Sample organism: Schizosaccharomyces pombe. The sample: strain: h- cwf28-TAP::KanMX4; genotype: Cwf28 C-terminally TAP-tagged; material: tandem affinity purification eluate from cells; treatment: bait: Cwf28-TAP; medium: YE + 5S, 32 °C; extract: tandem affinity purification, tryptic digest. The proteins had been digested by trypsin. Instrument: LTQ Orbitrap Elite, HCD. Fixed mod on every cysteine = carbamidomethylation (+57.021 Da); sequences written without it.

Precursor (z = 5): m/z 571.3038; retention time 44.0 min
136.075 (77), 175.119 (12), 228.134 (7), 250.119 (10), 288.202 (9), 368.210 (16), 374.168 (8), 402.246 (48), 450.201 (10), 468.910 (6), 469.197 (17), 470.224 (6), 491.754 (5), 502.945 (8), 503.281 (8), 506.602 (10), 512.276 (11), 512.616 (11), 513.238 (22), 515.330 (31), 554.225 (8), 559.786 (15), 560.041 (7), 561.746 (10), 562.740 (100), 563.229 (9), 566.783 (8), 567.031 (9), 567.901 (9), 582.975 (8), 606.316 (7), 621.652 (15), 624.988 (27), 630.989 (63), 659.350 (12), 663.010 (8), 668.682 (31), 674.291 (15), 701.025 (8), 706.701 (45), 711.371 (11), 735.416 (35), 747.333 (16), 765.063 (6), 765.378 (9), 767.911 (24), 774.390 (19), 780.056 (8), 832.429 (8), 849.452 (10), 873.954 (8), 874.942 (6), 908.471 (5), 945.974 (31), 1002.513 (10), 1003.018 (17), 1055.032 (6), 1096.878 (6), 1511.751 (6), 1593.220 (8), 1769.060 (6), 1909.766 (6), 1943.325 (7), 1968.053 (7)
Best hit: KKETEVHEKPSQLPDSGLNYGLNIR
Certainty: strong
Chemical formula: C124H202N36O41
Monoisotopic mass: 2851.4828 Da
Precursor error: -0.1 ppm
Matched intensity: 53%
Cleavages seen: 10 of 24
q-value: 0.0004
Protein's organism: Schizosaccharomyces pombe
Fragment assignments: Y immonium (136.075), y_1 (175.119), internal LN (228.134), y_2 (288.202), y_6²⁺ (368.210), y_3 (402.246), internal PDSGL (470.224), b_13³⁺ (512.276), y_4 (515.330), precursor-NH3⁵⁺ (567.901), b_15³⁺ (582.975), b_17³⁺ (630.989), b_18³⁺ (668.682), b_19³⁺ (706.701), b_12²⁺ (711.371), y_6 (735.416), b_13²⁺ (767.911), b_21³⁺ (780.056), y_7-NH3 (832.429), y_7 (849.452), b_15²⁺ (873.954), b_16-H2O²⁺ (908.471), b_17²⁺ (945.974), b_18²⁺ (1002.513), b_18²⁺ M+1 (1003.018)